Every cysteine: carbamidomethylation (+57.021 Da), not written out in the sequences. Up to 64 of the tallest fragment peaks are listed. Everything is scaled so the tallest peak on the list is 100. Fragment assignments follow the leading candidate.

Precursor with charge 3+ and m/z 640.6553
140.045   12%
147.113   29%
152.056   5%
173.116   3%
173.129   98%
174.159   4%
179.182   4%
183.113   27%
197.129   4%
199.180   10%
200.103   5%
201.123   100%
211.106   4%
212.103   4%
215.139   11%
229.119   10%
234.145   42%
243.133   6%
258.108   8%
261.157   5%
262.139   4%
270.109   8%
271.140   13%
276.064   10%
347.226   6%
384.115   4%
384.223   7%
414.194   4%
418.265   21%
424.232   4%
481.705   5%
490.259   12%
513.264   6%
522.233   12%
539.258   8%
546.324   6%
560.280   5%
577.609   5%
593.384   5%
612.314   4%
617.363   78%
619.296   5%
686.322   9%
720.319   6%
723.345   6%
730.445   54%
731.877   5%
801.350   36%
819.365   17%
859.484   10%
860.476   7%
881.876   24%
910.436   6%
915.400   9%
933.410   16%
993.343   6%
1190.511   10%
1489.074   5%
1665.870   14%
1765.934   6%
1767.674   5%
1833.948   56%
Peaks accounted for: y1 at 147.113; y2 at 234.145; y3 at 347.226; y4 at 418.265; y5 at 546.324; y6 at 617.363; y7 at 730.445; y8 at 859.484; b2 at 229.119; b7 at 819.365; b8 at 933.410; b10 at 1190.511; b2-H2O at 211.106; b4-H2O at 424.232; b5-H2O at 539.258; b6-H2O at 686.322; b7-H2O at 801.350; b8-H2O at 915.400; b9-H2O^2+ at 522.233; a2 at 201.123; internal AQ at 200.103; internal EI-CO at 215.139; internal EI at 243.133; internal QE at 258.108; internal AQA at 271.140; internal IAQA at 384.223
Plausible peptides:
1. EVGRDFDNQEIAQAISK: 99%
Calculated mass: 1918.9385 Da | Error: +2.9 ppm | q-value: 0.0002 | Protein: Putative deoxyribose-phosphate aldolase (F09E5.3, Q19264) | Location: 28-44 | Taxon: Caenorhabditis elegans | Order not shown by the fragments: E1-V2, G3-D7

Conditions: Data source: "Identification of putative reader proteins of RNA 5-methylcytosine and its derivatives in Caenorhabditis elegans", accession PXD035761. Origin (species): Caenorhabditis elegans. RNA pulldown study to find proteins that read 5-methylcytosine (m5C) and its oxidised derivatives (hm5C, hm5Cm, f5C) in C. elegans. Biotinylated RNA baits carrying modified cytosines in single-strand, double-strand and loop contexts were incubated with whole-worm lysates from gravid adults, with beads-only and unmodified-C baits as controls, in biological triplicate. Recorded for this sample: material: whole worm lysate, RNA bait pulldown; time: gravid adult; medium: NGM plates with E. coli HB101. The proteins underwent trypsin digestion. Data were collected on Q Exactive. Fragments with a clear isotope pattern were recalculated as singly charged ions.